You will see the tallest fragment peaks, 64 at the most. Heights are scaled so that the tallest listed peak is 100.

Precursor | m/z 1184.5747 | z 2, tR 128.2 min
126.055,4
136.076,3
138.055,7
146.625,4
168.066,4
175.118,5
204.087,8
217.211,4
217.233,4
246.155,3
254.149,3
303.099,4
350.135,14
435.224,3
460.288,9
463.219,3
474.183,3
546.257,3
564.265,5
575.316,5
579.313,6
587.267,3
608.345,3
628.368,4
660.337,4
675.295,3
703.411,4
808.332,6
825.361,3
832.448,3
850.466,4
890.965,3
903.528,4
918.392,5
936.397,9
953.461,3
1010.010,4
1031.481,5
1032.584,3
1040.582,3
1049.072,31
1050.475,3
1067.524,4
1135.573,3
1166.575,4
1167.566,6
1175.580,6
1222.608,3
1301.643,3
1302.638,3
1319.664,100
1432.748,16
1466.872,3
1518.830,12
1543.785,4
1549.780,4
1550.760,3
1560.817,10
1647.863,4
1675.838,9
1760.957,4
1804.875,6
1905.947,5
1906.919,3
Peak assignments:
* 1319.664 = y12+
* 1432.748 = y13+
* 350.135 = b3+
* 1560.817 = y14+
* 1675.838 = y15+
* 936.397 = b8+
* 460.288 = y4+
* 1804.875 = y16+
* 808.332 = b7+
* 1175.580 = p-H2O++
* 1905.947 = y17+
* 575.316 = y5+
* 1031.481 = b9-H2O+
* 564.265 = b5+
* 175.118 = y1+
* 918.392 = b8-H2O+
* 1543.785 = y14-NH3+
* 1010.010 = y18++
* 703.411 = y6+
* 1067.524 = y19++
* 903.528 = y8+
* 660.337 = y12++
* 953.461 = y17++
* 1302.638 = y12-NH3+
* 1301.643 = y12-H2O+
* 136.076 = imm(Y)
* 463.219 = b4+
* 1135.573 = y10+
* 246.155 = y2+
* 435.224 = a4+
* 474.183 = TEDQ internal
* 1222.608 = y11+
* 1032.584 = y9+
* 675.295 = b6-H2O+
* 546.257 = b5-H2O+
Hits: {"YADLTEDQLPSCESLKDTIAR": "very high"}
Modifications: none
Matched intensity: 65%
Organism: Homo sapiens
Residues whose order the peaks leave open: Y1-A2, S14-L15, T18-I19

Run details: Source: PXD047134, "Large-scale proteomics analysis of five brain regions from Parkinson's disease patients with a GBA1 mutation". Origin (species): Homo sapiens. Experimental condition: material: brain tissue; clinical group: idiopathic Parkinson's disease. Enzyme used for proteolysis: trypsin. Fragmentation was carried out by HCD, with Q Exactive HF as the instrument.